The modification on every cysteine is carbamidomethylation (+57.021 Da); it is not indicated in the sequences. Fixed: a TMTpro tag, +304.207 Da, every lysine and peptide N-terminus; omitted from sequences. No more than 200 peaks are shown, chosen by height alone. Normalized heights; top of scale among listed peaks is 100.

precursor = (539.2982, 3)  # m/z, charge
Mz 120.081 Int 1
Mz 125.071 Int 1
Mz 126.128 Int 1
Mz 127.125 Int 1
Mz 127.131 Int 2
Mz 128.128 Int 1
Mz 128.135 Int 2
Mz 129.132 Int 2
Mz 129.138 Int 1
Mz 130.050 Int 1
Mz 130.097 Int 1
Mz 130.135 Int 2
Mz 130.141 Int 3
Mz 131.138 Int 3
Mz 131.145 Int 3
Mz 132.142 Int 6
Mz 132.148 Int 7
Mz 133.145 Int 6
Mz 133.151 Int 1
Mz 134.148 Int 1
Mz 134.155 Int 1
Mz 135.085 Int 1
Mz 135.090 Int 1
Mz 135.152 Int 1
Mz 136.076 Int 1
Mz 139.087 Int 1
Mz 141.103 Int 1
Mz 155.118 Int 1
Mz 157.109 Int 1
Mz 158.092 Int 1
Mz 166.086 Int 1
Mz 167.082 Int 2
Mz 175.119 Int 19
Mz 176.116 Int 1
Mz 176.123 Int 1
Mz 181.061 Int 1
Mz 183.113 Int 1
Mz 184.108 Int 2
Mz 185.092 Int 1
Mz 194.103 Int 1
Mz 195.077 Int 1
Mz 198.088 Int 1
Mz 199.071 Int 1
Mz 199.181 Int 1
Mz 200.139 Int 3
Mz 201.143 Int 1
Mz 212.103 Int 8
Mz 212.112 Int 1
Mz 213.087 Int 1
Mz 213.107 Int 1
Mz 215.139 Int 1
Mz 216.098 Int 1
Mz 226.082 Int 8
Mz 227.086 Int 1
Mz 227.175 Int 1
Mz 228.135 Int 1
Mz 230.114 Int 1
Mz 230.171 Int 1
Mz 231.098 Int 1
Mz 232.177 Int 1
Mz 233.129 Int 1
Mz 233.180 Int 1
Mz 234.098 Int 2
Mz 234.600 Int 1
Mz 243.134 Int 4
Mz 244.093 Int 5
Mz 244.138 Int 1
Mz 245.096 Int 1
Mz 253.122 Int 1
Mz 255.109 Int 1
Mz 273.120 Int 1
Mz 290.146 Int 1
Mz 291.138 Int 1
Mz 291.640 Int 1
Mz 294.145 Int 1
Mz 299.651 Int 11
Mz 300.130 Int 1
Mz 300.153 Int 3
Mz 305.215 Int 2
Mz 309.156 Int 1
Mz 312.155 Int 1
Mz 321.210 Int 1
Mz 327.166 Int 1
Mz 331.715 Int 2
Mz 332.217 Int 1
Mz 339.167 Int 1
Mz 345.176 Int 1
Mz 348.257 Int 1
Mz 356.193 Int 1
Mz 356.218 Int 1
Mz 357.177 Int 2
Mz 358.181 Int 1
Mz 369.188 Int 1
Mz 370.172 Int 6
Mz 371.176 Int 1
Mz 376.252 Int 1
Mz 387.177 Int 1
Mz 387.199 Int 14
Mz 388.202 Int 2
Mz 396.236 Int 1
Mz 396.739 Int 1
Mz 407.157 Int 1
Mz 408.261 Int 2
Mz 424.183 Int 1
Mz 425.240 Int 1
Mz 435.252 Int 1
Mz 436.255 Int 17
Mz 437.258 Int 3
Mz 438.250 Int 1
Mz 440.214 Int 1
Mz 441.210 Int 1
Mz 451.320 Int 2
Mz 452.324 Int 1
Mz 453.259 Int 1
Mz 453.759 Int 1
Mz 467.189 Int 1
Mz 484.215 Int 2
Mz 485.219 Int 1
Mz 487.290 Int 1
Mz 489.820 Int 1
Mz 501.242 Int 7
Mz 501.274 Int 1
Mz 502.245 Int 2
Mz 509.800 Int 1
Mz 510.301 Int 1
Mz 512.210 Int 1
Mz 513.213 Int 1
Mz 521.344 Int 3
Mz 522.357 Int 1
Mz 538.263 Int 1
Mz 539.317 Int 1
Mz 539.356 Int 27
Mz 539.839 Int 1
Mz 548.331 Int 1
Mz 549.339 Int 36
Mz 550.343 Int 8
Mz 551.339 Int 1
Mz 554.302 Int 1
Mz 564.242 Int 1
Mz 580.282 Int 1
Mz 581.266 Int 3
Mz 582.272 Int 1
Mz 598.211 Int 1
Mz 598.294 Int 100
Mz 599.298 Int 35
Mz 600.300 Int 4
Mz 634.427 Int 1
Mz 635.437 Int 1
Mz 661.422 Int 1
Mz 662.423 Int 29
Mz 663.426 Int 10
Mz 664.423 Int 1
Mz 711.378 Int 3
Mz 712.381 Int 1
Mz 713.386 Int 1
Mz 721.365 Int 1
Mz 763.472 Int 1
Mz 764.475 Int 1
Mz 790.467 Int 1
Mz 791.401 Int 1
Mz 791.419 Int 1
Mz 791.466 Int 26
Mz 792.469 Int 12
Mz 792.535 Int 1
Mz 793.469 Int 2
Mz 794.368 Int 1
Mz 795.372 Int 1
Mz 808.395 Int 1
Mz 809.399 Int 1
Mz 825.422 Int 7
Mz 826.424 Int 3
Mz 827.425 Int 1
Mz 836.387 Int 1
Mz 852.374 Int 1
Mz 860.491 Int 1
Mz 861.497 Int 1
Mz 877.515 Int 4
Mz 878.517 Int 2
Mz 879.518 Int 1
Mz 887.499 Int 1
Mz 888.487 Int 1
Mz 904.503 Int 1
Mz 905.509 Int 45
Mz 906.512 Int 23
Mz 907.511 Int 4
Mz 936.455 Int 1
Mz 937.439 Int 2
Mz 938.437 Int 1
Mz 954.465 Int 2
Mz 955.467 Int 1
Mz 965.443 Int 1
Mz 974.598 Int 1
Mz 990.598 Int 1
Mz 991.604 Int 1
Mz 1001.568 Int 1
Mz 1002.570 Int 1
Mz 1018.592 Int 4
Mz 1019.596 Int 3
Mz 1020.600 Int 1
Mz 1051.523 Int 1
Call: MILENIPNPDR
Conf.: almost certain
Modified residues: only the fixed ones
Precursor mass error: +0.2 ppm
Share of listed intensity explained: 88%
Backbone bonds with an ion: 10 of 10
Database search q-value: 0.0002
Protein: N-alpha-acetyltransferase 35, NatC auxiliary subunit (Naa35, Q6PHQ8)
Species: Mus musculus
Precursor neutral mass: 1614.873 Da
Residues the ladder does not order: none
Matched peaks:
  126.128 reporter ion
  127.125 reporter ion
  127.131 reporter ion
  128.128 reporter ion
  128.135 reporter ion
  129.132 reporter ion
  129.138 reporter ion
  130.135 reporter ion
  130.141 reporter ion
  131.138 reporter ion
  131.145 reporter ion
  132.142 reporter ion
  132.148 reporter ion
  133.145 reporter ion
  133.151 reporter ion
  134.148 reporter ion
  134.155 reporter ion
  135.152 reporter ion
  157.109 y1-H2O
  158.092 y1-NH3
  175.119 y1
  176.123 y1 M+1
  184.108 PN-CO internal
  185.092 PD-CO internal
  194.103 y3^2
  199.181 IL-CO internal
  200.139 NI-CO internal
  201.143 NI-CO internal M+1
  212.103 PN internal
  213.087 PD internal
  213.107 PN internal M+1
  215.139 LE-CO internal
  216.098 EN-CO internal
  226.082 EN-H2O internal
  227.086 EN-H2O internal M+1
  227.175 IL internal
  228.135 NI internal
  243.134 LE internal
  244.093 EN internal
  244.138 LE internal M+1
  245.096 EN internal M+1
  273.120 y2-NH3
  290.146 y2
  291.138 y5-NH3^2
  291.640 y5-NH3^2 M+1
  299.651 y5^2
  300.153 y5^2 M+1
  305.215 intact tag
  309.156 PNP internal
  339.167 LEN-H2O internal
  356.193 y6^2
  356.218 ILE internal
  357.177 LEN internal
  358.181 LEN internal M+1
  369.188 y3-H2O
  370.172 y3-NH3
  371.176 y3-NH3 M+1
  387.199 y3
  388.202 y3 M+1
  408.261 a1
  424.183 PNPD internal
  436.255 b1
  437.258 b1 M+1
  484.215 y4-NH3
  485.219 y4-NH3 M+1
  501.242 y4
  502.245 y4 M+1
  521.344 a2
  549.339 b2
  550.343 b2 M+1
  580.282 y5-H2O
  581.266 y5-NH3
  582.272 y5-NH3 M+1
  598.294 y5
  599.298 y5 M+1
  600.300 y5 M+2
  634.427 a3
  635.437 a3 M+1
  662.423 b3
  663.426 b3 M+1
  711.378 y6
  712.381 y6 M+1
  713.386 y6 M+2
  763.472 a4
  764.475 a4 M+1
  791.466 b4
  792.469 b4 M+1
  793.469 b4 M+2
  808.395 y7-NH3
  809.399 y7-NH3 M+1
  825.422 y7
  826.424 y7 M+1
  827.425 y7 M+2
  877.515 a5
  878.517 a5 M+1
  879.518 a5 M+2
  887.499 b5-H2O
  888.487 b5-NH3
  905.509 b5
  906.512 b5 M+1
  907.511 b5 M+2
  936.455 y8-H2O
  937.439 y8-NH3
  938.437 y8-NH3 M+1
  954.465 y8
  955.467 y8 M+1
  990.598 a6
  991.604 a6 M+1
  1001.568 b6-NH3
  1002.570 b6-NH3 M+1
  1018.592 b6
  1019.596 b6 M+1
  1020.600 b6 M+2

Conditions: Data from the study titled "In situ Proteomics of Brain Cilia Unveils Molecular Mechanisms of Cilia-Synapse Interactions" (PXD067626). Sample organism: Mus musculus. Recorded for this sample: extract: streptavidin-enriched biotinylated proteins; fraction: fraction 6. Protease used: trypsin. Fragmentation technique: HCD.